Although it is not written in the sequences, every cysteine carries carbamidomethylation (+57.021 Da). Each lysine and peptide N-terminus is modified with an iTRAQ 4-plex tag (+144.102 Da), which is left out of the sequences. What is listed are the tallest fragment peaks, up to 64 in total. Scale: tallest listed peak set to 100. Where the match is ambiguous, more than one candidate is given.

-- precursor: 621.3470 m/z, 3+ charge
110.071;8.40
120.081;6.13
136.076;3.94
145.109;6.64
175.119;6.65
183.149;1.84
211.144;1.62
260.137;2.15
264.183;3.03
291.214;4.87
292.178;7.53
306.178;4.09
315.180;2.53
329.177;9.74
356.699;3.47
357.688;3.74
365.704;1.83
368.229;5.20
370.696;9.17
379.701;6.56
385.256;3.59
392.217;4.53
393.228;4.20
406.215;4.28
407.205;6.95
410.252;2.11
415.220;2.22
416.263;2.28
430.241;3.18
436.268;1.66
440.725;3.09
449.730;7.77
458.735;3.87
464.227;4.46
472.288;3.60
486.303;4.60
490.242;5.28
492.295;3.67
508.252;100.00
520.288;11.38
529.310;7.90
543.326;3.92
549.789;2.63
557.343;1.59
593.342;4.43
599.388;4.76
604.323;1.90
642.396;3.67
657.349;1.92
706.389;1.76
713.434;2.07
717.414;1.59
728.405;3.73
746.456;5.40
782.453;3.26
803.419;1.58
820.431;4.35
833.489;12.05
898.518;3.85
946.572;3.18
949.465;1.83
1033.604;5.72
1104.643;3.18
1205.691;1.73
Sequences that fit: {"DFIHTASLSFLTPLR": 0.99}
Modifications: only the fixed ones; Precursor error: -1.5 ppm; Intensity explained: 40%; Bond coverage: 13 of 14; Neutral mass: 1861.019 Da
Peak labels:
y7 833.49
b3 520.29
b4++ 329.18
b5-H2O++ 370.70
imm. H 110.07
b7-H2O++ 449.73
b2 407.21
y1 175.12
cleaved tag 145.11
b5++ 379.70
imm. F 120.08
y9 1033.60
y6 746.46
y3-NH3 368.23
y5 599.39
y4 486.30
b6-H2O++ 406.22
b7++ 458.74
a3 492.30
y3 385.26
y8 946.57
y10 1104.64
b9-H2O++ 549.79
b6++ 415.22
b1 260.14
b4 657.35
y11 1205.69

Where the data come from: The sample derives from Mus musculus. For digestion, trypsin was used. The measurements were made on Q Exactive.